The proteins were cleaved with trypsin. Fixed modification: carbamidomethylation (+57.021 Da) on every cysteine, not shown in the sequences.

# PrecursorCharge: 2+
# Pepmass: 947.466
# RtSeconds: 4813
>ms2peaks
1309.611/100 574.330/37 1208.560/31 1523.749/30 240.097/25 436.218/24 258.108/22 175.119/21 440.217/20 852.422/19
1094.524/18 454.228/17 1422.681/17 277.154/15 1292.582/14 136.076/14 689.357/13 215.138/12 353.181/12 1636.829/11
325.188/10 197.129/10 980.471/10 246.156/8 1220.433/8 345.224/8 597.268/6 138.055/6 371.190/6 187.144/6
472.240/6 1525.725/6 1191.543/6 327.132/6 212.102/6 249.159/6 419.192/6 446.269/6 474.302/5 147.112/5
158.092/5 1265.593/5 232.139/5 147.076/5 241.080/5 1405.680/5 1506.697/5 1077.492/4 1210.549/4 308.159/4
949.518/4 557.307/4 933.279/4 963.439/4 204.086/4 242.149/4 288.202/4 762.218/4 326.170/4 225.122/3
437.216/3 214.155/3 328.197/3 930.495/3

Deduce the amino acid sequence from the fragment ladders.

The neutral mass is 1892.917 Da for the 2+ precursor at m/z 947.466.

y series (read from the C-terminus; start 19.018, water plus a proton):
y1 175.119: +156.101 = R
y2 246.156: +71.037 = A
y3 345.224: +99.068 = V
y4 446.269: +101.045 = T
y5 574.330: +128.061 = Q
y6 689.357: +115.027 = D
y7 852.422: +163.065 = Y
y8 980.471: +128.049 = Q
y9 1094.524: +114.053 = N
y10 1208.560: +114.036 = N
y11 1309.611: +101.051 = T
y12 1422.681: +113.070 = L/I
y14 1636.829: +214.148 = a gap, perhaps L/I + T
Between the last y ion and the whole peptide (MH+): 257.10 = a gap, perhaps C(+57.02) + P, or E + Q

b ions, from the N-terminus, starting at a proton (1.007):
b2 258.108: +257.101 = a gap, perhaps A + W, or C(+57.02) + P, or E + Q
b3 371.190: +113.082 = L/I
b4 472.240: +101.050 = T

What the steps support is [257.101]LTLTNNQYDQTVAR; they leave the rest open. Any L could be I.

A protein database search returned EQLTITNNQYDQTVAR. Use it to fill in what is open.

EQ accounts for the 257.101 gap (calc. 257.101).
Whole peptide: calculated 1892.923 Da, measured 1892.917.

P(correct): 0.99
Fragment assignments: immonium Y at 136.076; y(1)-NH3 at 158.092; y(1) at 175.119; LT-CO internal at 187.144; LT-H2O internal at 197.129; QL-CO internal at 214.155; LT internal at 215.138; b(2)-H2O at 240.097; b(2)-NH3 at 241.080; QL internal at 242.149; y(2) at 246.156; b(2) at 258.108; y(3)-NH3 at 328.197; y(3) at 345.224; b(3)-H2O at 353.181; b(3) at 371.190; y(4) at 446.269; b(4)-H2O at 454.228; b(4) at 472.240; y(5)-NH3 at 557.307; y(5) at 574.330; y(6) at 689.357; y(7) at 852.422; y(8) at 980.471; y(9)-NH3 at 1077.492; y(9) at 1094.524; y(10)-NH3 at 1191.543; y(10) at 1208.560; y(11)-NH3 at 1292.582; y(11) at 1309.611; y(12)-NH3 at 1405.680; y(12) at 1422.681; y(13) at 1523.749; y(14) at 1636.829